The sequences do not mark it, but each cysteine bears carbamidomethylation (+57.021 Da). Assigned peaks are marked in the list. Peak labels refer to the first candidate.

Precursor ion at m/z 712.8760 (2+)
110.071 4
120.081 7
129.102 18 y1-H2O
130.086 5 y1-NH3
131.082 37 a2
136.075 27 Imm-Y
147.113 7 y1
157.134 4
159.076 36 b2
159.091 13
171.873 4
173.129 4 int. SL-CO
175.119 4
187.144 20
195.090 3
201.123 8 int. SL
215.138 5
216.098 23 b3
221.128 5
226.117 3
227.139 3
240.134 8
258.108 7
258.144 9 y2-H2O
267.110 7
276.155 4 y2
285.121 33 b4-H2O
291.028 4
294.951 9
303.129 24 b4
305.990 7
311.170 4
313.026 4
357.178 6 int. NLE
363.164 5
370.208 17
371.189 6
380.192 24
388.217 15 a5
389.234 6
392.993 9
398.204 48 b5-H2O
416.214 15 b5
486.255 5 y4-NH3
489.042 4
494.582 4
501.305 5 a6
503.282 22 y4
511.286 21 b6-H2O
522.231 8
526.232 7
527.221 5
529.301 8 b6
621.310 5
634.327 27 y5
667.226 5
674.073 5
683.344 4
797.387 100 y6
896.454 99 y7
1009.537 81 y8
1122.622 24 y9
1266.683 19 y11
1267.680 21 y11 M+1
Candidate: SAGSLLVYMNLEK
Conf.: 0.99
Modifications: none; Calculated mass: 1423.7381 Da; Mass error: -0.5 ppm; Explained intensity: 76%; From protein: Solute carrier family 25 member 43 (SLC25A43, Q8WUT9); Taxon: Homo sapiens; Observed mass: 1423.737 Da; Order not fixed by the main ion series: S1-A2, N10-L11

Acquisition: Biological source: Homo sapiens. How were the ions fragmented? By HCD.